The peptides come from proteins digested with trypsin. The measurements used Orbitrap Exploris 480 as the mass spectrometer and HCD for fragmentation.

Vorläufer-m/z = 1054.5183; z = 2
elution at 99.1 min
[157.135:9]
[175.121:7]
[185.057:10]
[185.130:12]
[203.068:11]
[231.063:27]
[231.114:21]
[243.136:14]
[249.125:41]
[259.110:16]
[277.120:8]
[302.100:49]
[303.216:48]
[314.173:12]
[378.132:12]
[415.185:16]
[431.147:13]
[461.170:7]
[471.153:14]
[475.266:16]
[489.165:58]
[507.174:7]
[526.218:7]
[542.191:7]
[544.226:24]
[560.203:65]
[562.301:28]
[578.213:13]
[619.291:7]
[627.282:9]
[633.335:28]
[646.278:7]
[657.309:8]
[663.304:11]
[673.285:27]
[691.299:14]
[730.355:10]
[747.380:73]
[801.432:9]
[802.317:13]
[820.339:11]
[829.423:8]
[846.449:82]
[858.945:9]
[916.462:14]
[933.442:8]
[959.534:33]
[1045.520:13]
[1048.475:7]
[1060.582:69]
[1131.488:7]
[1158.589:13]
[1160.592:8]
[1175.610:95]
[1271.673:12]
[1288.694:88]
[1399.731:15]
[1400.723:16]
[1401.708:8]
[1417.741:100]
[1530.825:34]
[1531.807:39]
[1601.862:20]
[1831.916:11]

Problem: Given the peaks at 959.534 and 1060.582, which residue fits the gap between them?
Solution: The difference is 101.048, which corresponds to threonine (T), residue mass 101.048.

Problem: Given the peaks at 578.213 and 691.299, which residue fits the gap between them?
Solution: The two peaks differ by 113.086; this matches leucine or isoleucine (L/I), residue mass 113.084.

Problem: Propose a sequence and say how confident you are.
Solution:
#1 EFN(deam)DALELDTIVNASGDRK	99%

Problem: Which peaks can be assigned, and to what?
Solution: [(1417.741, "y13"), (1175.610, "y11"), (1288.694, "y12"), (846.449, "y8"), (747.380, "y7"), (1060.582, "y10"), (560.203, "b5-H2O"), (489.165, "b4-H2O"), (302.100, "int N(deam)DA"), (303.216, "y2"), (249.125, "a2"), (1530.825, "y14"), (959.534, "y9"), (562.301, "y5"), (633.335, "y6"), (673.285, "b6-H2O"), (231.063, "int N(deam)D"), (1601.862, "y15"), (415.185, "int N(deam)DAL"), (259.110, "b2-H2O"), (475.266, "y4"), (1400.723, "y13-NH3"), (1399.731, "y13-H2O"), (243.136, "int LE"), (916.462, "y17²⁺"), (691.299, "b6"), (578.213, "b5"), (1045.520, "precursor-H2O²⁺"), (1158.589, "y11-NH3"), (185.130, "int AL"), (1271.673, "y12-NH3"), (314.173, "int ALE"), (378.132, "int FN(deam)D"), (1831.916, "y17"), (663.304, "a6"), (820.339, "b7"), (203.068, "int N(deam)D-CO"), (730.355, "y7-NH3"), (858.945, "y16²⁺"), (157.135, "int AL-CO"), (801.432, "y15²⁺"), (277.120, "b2"), (829.423, "y8-NH3"), (507.174, "b4"), (1131.488, "b10-H2O")]

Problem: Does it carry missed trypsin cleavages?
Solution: Yes, 1: after R18.

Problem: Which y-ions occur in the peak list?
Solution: y2, y4, y5, y6, y7, y8, y9, y10, y11, y12, y13, y14, y15, y16 and y17.

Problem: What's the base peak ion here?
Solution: The signal at m/z 1417.741 is annotated y13: the last 13 residues (ELDTIVNASGDRK), charge 1+.